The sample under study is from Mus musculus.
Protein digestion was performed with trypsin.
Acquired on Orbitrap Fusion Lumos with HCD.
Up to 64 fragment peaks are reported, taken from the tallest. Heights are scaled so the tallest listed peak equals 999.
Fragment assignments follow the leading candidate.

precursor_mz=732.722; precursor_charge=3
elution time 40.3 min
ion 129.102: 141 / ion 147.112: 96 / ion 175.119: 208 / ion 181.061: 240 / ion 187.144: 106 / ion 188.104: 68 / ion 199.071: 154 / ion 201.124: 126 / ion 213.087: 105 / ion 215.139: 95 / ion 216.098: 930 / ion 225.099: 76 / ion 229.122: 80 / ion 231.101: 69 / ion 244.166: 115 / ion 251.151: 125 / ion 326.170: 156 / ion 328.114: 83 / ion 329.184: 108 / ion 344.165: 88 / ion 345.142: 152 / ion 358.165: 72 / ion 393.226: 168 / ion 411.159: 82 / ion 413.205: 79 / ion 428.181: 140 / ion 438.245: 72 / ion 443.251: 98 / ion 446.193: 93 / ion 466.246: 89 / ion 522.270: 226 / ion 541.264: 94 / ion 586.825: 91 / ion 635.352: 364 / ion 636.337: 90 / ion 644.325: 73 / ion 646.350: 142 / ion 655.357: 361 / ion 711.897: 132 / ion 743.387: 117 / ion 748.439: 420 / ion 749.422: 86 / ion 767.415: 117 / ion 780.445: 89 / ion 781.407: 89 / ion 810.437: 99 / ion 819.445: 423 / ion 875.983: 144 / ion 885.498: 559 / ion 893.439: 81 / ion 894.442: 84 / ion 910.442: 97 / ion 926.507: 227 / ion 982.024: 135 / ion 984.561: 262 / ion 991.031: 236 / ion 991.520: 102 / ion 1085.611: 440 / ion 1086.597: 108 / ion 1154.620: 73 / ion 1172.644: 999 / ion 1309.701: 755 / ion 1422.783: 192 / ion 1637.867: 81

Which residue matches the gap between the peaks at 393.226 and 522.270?
Subtraction gives 129.044, which matches the residue mass of glutamate (E) (129.043).

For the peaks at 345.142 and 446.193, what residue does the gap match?
Gap of 101.051 observed, consistent with residue mass 101.048 for threonine (T).

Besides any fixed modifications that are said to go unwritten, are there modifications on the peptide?
None.

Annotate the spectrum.
175.119 (y1 +R), 393.226 (y3 +FA), 522.270 (y4 +E), 635.352 (y5 +I), 748.439 (y6 +L), 885.498 (y7 +H), 443.251 (y7^2), 984.561 (y8 +V), 1085.611 (y9 +T), 1172.644 (y10 +S), 586.825 (y10^2), 1309.701 (y11 +H), 655.357 (y11^2), 1422.783 (y12 +L), 711.897 (y12^2), 1637.867 (y14 +SQ), 819.445 (y14^2), 875.983 (y15^2 +I), 926.507 (y16^2 +T), 991.031 (y17^2 +E), 216.098 (b2 +SQ), 345.142 (b3 +E), 446.193 (b4 +T), 781.407 (b14^2), 1154.620 (y10-18), 646.350 (y11-18^2), 767.415 (y13-17^2), 810.437 (y14-18^2), 982.024 (y17-18^2), 199.071 (b2-17), 328.114 (b3-17), 428.181 (b4-18), 541.264 (b5-18), 188.104 (a2), 187.144 (int(TI-28)), 201.124 (int(IS)), 215.139 (int(TI)), 225.099 (int(HS)), 251.151 (int(LH)), 329.184 (int(ISQ))

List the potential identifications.
SQETISQLHSTVHLIEFAR
Confidence in the match: 99%

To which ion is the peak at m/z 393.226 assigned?
That's y3 at m/z 393.226, in other words the last 3 residues (FAR), charge 1+.